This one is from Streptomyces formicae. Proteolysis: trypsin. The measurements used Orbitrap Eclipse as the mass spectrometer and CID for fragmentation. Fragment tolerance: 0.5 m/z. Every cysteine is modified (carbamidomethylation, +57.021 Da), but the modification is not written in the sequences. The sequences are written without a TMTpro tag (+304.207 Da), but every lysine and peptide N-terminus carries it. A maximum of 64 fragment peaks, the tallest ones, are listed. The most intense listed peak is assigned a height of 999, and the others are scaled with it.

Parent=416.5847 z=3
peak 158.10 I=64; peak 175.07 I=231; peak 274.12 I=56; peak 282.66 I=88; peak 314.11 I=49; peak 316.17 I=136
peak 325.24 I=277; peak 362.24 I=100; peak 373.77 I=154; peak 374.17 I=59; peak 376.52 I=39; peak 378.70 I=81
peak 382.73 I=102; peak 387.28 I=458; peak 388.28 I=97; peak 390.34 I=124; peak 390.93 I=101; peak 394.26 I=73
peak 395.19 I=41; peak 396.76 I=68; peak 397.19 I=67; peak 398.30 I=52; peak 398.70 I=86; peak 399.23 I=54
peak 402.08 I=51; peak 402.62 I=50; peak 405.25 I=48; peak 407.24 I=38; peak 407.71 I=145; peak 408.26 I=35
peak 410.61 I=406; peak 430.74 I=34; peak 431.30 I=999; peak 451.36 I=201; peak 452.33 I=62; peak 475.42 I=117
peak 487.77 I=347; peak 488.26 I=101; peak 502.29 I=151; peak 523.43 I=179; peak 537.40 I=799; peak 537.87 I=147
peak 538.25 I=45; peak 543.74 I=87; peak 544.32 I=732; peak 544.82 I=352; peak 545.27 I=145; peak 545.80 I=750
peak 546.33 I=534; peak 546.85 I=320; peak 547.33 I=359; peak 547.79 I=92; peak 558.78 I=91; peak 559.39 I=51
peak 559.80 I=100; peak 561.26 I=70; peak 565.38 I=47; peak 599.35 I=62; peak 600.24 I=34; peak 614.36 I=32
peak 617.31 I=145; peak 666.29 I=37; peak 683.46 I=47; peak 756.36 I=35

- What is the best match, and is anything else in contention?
  GLRDDLVR
Chance of being right: 99%
Not ruled out: -

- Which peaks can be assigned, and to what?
  158.10 = y1-NH3 | 175.07 = y1 | 274.12 = y2 | 316.17 = b3 2+ | 362.24 = b1 | 373.77 = b4 2+ | 387.28 = y3 | 388.28 = y3 isotope | 410.61 = prec-H2O 3+ | 431.30 = b5 2+ | 475.42 = b2 | 487.77 = b6 2+ | 502.29 = y4 | 537.40 = b7 2+ | 599.35 = y5-H2O | 614.36 = b3-NH3 | 617.31 = y5 | 756.36 = y6-NH3